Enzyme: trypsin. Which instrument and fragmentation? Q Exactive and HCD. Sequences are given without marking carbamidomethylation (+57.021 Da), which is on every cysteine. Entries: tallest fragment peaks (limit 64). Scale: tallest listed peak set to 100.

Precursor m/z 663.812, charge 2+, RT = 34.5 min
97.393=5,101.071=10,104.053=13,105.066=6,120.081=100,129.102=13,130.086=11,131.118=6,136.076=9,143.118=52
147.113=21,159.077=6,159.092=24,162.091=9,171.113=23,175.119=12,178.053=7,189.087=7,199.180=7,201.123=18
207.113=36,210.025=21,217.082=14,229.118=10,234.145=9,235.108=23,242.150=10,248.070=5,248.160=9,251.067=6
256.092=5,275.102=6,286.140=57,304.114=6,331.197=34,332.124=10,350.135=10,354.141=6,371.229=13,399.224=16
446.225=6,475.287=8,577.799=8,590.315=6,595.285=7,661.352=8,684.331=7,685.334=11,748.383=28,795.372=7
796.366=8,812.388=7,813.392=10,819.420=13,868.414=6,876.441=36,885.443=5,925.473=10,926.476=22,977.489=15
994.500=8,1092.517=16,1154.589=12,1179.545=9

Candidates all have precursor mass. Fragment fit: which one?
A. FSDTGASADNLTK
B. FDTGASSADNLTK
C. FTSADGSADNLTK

A fits best.

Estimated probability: 99%
Interpreted peaks: 147.113 = y1, 248.160 = y2, 475.287 = y4, 590.315 = y5, 661.352 = y6, 748.383 = y7, 819.420 = y8, 876.441 = y9, 977.489 = y10, 1092.517 = y11, 1179.545 = y12, 235.108 = b2, 350.135 = b3, 129.102 = y1-H2O, 130.086 = y1-NH3, 332.124 = b3-H2O, 207.113 = a2, 304.114 = internal SDT, 120.081 = imm F